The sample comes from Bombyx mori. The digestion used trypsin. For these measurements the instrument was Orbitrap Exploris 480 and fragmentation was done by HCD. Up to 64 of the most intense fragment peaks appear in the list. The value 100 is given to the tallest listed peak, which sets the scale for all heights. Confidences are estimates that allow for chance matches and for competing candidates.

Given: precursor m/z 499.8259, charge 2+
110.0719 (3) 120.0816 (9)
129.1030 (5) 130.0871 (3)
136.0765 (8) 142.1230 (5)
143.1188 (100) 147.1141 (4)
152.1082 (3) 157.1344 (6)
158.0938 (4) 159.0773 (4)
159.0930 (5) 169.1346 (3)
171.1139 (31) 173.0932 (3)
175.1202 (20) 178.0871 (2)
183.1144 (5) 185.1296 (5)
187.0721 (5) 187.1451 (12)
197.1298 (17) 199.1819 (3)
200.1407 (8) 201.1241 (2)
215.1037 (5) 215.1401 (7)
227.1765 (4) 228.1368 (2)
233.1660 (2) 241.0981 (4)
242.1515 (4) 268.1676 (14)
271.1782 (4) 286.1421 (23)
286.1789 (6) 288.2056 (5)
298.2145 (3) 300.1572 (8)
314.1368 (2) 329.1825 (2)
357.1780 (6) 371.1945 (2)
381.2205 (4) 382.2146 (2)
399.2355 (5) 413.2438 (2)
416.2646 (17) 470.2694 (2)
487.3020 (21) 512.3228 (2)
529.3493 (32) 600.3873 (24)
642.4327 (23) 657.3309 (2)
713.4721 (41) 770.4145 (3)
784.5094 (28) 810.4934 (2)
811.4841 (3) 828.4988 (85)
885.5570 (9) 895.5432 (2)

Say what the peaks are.
175.1202,y1
416.2646,y3
487.3020,y4
600.3873,y5
713.4721,y6
784.5094,y7
885.5570,y8
215.1401,b2
286.1789,b3
158.0938,y1-NH3
399.2355,y3-NH3
197.1298,b2-H2O
268.1676,b3-H2O
187.1451,a2
298.2145,internal-ALL

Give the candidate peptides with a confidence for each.
LTALLALQR (confidence 0.85); else LTALLAQLR (confidence 0.10)
Probably mixed in: AVDALLQLR/2 at m/z 499.81, with b2 171.1139, b3 286.1421, y2 288.2056, b4 357.1780, y4 529.3493, y5 642.4327, y7 828.4988